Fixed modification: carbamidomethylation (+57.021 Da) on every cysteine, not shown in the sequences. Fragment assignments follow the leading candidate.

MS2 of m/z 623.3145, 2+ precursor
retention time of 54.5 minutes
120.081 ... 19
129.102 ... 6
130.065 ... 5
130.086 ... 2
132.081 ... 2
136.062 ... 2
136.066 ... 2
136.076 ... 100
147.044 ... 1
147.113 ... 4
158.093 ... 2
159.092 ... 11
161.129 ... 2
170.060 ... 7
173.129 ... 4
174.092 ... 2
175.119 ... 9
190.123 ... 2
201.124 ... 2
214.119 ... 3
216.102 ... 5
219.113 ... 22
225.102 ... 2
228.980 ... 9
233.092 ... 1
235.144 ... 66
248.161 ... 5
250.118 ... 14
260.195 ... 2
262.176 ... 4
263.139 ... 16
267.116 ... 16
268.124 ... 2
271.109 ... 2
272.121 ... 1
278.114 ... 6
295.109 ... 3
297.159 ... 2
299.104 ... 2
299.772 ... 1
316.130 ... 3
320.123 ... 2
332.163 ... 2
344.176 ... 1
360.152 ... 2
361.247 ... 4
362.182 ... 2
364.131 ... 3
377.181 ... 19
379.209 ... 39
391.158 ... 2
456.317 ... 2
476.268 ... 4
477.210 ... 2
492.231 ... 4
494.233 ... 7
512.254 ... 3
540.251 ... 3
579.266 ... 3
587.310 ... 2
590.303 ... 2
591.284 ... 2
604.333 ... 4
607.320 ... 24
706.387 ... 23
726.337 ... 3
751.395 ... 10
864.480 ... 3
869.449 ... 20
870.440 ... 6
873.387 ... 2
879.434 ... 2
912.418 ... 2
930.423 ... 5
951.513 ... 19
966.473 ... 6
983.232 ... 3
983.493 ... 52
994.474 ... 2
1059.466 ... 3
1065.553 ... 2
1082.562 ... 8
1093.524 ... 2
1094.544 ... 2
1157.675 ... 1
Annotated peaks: nothing assigned
Suggested sequence: no peptide assigned
Neutral mass: 1244.614 Da

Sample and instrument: Conditions of this sample: organism: Metallosphaera javensis; material: whole cells; treatment: none (host monoculture). Digestion enzyme: trypsin. Acquisition: HCD on Orbitrap Exploris 480.